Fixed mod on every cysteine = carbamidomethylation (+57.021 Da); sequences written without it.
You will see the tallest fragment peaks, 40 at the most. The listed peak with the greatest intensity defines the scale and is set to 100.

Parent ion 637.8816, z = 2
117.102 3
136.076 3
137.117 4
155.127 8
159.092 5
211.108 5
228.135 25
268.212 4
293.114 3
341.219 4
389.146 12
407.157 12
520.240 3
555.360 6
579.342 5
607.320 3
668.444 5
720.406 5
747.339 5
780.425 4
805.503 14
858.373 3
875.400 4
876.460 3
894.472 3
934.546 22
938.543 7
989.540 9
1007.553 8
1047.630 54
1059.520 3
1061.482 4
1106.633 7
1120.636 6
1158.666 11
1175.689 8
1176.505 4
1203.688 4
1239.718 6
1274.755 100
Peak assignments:
137.117  y1-H2O
155.127  y1
211.108  b2-NH3
228.135  b2
268.212  y2
341.219  b3
555.360  y5
579.342  y10-H2O^2+
607.320  b5
668.444  y6
720.406  b6
805.503  y7
876.460  b8-H2O
894.472  b8
934.546  y8
989.540  b9-H2O
1007.553  b9
1047.630  y9
1120.636  b10
1158.666  y10-NH3
1175.689  y10
1274.755  p
Possible sequences:
#1 VQIEHISSLIK[Label:13C(6)15N(2)]: 99%
Elemental formula: C51[13C]6H99N13[15N]2O17; Calculated monoisotopic mass: 1273.7485 Da; Cleavages seen: 9 of 10; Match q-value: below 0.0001; From protein: 26S proteasome non-ATPase regulatory subunit 11 (PSMD11, O00231); Protein positions: 345-355; Neutral mass: 1273.749 Da

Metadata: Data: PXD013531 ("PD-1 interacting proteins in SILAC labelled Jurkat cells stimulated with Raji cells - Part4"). Taxon: Homo sapiens. The sample: strain: Jurkat T cells with heavy-labelled Raji B cells; material: PD-1-OST affinity-purified complexes from cell lysate; extract: Strep-Tactin affinity purification. For digestion, trypsin was used. The mass spectrometer was Orbitrap Fusion Lumos. The peak lists were processed by MaxQuant, which moves fragments of known charge to their 1+ m/z.